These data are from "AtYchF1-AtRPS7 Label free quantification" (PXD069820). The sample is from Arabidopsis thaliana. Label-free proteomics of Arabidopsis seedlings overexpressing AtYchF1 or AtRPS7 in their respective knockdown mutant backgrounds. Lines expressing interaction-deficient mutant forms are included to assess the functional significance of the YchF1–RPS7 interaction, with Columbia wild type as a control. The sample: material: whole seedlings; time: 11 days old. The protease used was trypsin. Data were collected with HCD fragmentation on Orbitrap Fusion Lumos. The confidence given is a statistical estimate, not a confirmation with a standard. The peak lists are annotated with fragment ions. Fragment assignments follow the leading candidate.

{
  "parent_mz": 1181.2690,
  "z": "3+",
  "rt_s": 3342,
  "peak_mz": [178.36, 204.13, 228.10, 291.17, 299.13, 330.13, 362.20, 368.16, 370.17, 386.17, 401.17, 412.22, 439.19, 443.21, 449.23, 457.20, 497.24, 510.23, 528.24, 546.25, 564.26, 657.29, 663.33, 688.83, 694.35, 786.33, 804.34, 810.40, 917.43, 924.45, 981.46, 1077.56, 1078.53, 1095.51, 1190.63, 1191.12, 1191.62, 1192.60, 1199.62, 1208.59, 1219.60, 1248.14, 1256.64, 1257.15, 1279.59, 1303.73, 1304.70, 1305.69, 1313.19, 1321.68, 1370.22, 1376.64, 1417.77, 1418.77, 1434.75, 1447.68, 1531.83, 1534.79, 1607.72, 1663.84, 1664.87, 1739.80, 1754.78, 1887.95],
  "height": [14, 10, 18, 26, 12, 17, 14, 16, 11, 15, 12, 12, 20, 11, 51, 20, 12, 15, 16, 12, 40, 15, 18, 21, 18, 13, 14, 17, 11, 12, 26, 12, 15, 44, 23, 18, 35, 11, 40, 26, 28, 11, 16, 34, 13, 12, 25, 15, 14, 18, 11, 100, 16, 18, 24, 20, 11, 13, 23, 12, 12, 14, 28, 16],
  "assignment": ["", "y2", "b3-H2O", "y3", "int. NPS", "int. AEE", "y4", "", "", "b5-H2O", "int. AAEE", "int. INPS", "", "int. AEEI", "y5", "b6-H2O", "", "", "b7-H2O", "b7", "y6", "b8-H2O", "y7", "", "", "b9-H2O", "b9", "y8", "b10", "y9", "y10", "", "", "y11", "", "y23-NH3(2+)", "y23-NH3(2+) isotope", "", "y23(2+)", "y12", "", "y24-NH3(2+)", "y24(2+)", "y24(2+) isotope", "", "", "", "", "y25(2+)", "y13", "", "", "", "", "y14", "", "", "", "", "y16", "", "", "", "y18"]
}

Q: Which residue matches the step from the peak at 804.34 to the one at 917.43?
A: Observed difference: 113.09. Matching residue: leucine or isoleucine (L/I). Residue mass: 113.08.

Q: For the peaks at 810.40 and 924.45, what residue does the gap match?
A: Between the peaks lies a gap of 114.05, matching asparagine (N), for which the residue mass is 114.04.

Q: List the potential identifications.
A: GTSSAAAEEIINPSVQVSHTQLLINGNFVDSASGK
How sure: 98%

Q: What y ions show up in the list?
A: y2, y3, y4, y5, y6, y7, y8, y9, y10, y11, y12, y13, y14, y16, y18, y23, y24 and y25.

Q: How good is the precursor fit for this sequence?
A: The m/z calculates to 1181.2638, so the error is +4.4 ppm.